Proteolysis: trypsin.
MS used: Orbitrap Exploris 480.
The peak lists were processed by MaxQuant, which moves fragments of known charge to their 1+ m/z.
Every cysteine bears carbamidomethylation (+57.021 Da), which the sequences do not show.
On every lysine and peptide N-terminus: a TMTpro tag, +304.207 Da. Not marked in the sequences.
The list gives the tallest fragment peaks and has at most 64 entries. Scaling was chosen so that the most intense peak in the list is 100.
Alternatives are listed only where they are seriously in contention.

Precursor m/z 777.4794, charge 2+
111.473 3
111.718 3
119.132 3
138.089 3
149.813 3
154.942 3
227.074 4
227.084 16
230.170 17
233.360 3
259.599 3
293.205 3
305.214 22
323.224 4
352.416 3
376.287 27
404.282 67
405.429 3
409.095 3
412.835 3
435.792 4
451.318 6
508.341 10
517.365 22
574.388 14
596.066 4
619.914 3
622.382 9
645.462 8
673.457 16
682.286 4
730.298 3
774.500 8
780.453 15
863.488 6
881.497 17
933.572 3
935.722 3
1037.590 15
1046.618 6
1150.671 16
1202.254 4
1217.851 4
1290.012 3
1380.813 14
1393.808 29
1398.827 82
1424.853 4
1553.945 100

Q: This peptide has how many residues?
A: It contains 10 residues.

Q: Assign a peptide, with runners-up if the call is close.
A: VIGVTGTNGK
Match probability: 99%
Could also be: none

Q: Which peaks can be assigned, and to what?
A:
ion	m/z
tag ion	305.214
a1	376.287
b1	404.282
y1	451.318
y2	508.341
b2	517.365
b3	574.388
y3	622.382
a4	645.462
b4	673.457
b5	774.500
y5	780.453
y6-H2O	863.488
y6	881.497
y8	1037.590
b8	1046.618
y9	1150.671
parent	1553.945